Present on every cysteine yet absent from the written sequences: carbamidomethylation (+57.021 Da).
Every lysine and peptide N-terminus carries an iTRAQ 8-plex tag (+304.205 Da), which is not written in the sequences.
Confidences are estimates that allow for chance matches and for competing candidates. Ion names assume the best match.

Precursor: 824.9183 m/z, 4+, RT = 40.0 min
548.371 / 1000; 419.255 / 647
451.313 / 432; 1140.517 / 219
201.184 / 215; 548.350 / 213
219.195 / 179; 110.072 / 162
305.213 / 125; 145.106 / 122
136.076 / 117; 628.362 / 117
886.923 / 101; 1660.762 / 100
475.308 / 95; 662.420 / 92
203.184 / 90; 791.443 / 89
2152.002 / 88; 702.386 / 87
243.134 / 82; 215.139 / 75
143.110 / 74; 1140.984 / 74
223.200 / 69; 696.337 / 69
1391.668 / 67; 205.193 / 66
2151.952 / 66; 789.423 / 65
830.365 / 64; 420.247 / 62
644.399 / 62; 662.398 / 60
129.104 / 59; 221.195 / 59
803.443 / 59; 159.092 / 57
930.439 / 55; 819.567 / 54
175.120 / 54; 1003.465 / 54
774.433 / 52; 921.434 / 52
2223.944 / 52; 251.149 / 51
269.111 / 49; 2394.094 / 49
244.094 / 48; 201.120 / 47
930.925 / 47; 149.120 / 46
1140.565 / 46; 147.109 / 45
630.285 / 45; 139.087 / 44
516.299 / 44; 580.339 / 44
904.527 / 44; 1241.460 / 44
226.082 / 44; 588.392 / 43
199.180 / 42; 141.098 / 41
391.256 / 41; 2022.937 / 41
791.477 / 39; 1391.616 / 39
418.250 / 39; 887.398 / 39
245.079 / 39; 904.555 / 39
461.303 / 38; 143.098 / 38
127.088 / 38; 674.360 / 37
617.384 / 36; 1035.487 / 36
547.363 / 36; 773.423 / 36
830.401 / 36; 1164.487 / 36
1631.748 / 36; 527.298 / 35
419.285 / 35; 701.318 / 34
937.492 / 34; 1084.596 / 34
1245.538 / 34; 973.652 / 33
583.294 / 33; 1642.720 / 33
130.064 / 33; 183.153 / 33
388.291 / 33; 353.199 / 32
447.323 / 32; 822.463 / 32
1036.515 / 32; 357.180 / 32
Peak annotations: [(451.313, "y(1)+ +K"), (548.371, "y(2)+ +P"), (662.420, "y(3)+ +N"), (791.443, "y(4)+ +E"), (904.527, "y(5)+ +L"), (419.255, "b(1)+ +N"), (516.299, "b(2)+ +P"), (702.386, "b(3)+ +W"), (789.423, "b(4)+ +S"), (1035.487, "b(6)+ +MD"), (1391.668, "b(9)+ +ENL"), (830.365, "b(11)++ +MH"), (886.923, "b(12)++ +I"), (930.439, "b(13)++ +S"), (2022.937, "b(14)+ +Y"), (2152.002, "b(15)+ +E"), (1140.517, "b(17)++ +AG"), (644.399, "y(3)-H2O+"), (774.433, "y(4)-NH3+"), (1642.720, "b(11)-NH3+"), (921.434, "b(13)-H2O++"), (1003.465, "b(14)-NH3++"), (391.256, "a(1)+"), (215.139, "LE-CO internal"), (226.082, "EN-H2O internal"), (243.134, "LE internal"), (244.094, "EN internal"), (251.149, "HI internal"), (110.072, "immonium H"), (136.076, "immonium Y"), (159.092, "immonium W"), (305.213, "intact tag")]
Best candidate: NPWSMDENLMHISYEAGILENPK
Confidence: secure
Modified residues: only the fixed ones; Elemental formula: C132[13C]14H226N36[15N]2O44S2; Explained intensity: 53%; Backbone bonds with an ion: 17 of 22; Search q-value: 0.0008; Taxon: Felis catus; Neutral mass: 3295.644 Da; Order not fixed by the main ion series: M5-D6, E7-L9, M10-H11, A16-G17

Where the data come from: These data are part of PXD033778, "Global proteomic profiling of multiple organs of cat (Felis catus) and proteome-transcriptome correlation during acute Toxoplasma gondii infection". The sample is from Felis catus. Experimental condition: time: 7 days post-infection. The digest was prepared with trypsin. Source instrument: TripleTOF 5600.